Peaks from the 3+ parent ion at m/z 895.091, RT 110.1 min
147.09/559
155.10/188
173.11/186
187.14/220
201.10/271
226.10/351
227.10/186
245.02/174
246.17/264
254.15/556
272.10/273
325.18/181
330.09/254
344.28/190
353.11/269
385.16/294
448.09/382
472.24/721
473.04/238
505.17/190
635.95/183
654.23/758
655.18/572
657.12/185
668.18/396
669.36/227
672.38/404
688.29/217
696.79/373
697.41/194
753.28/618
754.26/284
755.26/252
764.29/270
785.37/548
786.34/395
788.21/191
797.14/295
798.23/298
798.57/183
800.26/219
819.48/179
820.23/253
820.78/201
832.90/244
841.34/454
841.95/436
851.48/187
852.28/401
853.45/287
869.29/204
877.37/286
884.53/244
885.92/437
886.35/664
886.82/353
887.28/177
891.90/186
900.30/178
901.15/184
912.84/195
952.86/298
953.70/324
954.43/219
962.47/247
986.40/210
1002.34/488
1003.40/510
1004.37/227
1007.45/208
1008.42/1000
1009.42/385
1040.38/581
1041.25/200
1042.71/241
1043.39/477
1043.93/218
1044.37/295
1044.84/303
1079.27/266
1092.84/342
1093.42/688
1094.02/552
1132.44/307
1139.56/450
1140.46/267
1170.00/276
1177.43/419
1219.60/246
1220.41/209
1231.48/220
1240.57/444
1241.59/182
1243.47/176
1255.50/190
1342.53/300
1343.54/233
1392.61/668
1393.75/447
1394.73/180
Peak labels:
y1 +K: 147.09
y2 +V: 246.17
y7: 785.37
y8 +V: 884.53
y15^2: 852.28
b2 +AE: 201.10
b3 +A: 272.10
b4 +L: 385.16
b17^2: 900.30
b23^2: 1219.60
a2: 173.11
y4 or b5: 472.24
y6 or b7: 672.38
Top candidate: AEALSSLHGDDQDSEDEVLTVPEVK
Estimated probability: 90%
Mods: none
Formula: C112H179N29O47
Monoisotopic mass: 2682.2508 Da
Share of listed intensity explained: 14%
Bonds covered: 8 of 24
Organism: Mus musculus
Observed mass: 2682.251 Da
Order not fixed by the main ion series: A1-E2, S5-D10, D11-E17, L19-E23

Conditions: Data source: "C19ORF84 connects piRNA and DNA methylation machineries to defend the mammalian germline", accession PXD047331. The specimen is from Mus musculus. Proteins were cut into peptides with trypsin. Instrument and fragmentation method: Orbitrap Fusion Lumos, HCD. Fragment tolerance: 0.5 m/z.